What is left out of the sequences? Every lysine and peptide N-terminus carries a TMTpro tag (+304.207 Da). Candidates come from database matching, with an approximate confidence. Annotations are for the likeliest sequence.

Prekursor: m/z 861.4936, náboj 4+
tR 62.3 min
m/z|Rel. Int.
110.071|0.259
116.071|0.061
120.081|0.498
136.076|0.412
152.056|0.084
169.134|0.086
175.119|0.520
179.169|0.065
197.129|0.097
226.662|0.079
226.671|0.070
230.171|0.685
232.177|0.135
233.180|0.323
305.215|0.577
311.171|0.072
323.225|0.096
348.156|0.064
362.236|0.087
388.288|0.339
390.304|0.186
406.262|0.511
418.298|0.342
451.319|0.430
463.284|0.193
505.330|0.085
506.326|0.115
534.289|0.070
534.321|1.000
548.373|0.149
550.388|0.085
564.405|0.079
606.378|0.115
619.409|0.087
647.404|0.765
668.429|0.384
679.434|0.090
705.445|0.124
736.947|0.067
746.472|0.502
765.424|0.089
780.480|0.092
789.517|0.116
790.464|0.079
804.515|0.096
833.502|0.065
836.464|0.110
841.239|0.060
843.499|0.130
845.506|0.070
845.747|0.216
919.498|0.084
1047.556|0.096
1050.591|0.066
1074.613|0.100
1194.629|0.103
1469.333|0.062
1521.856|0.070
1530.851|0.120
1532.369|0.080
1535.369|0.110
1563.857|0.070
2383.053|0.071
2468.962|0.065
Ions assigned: y1 at 175.119; y6 at 765.424; y7 at 836.464; b1 at 418.298; b2 at 505.330; b3 at 606.378; b4 at 705.445; b5 at 804.515; y8-64 at 919.498; y9-64 at 1047.556; y10-64 at 1194.629; a1 at 390.304; imm(F) at 120.081; imm(Y) at 136.076; whole tag at 305.215
Top hit: ISTVVSSKEVNKFQM(ox)AYSNLLR
Conf.: strong, 90%
Other candidates: n/a
Elemental formula: C135[13C]21H259N33[15N]6O44S | Calculated mass: 3441.9475 Da | Precursor mass error: -0.7 ppm | Intensity explained: 28% | From protein: Signal recognition particle 14 kDa protein (SRP14, P37108) | Residues: 67-88 | Taxon: Homo sapiens | Order not fixed by the main ion series: S6-M15, Y17-L21

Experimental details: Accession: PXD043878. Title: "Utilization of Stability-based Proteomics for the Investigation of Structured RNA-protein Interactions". The specimen is from Homo sapiens. Sample details: strain: LNCaP; material: nuclear lysate. Digestion was done with trypsin. The spectra come from Orbitrap Exploris 480, and fragmentation was by HCD.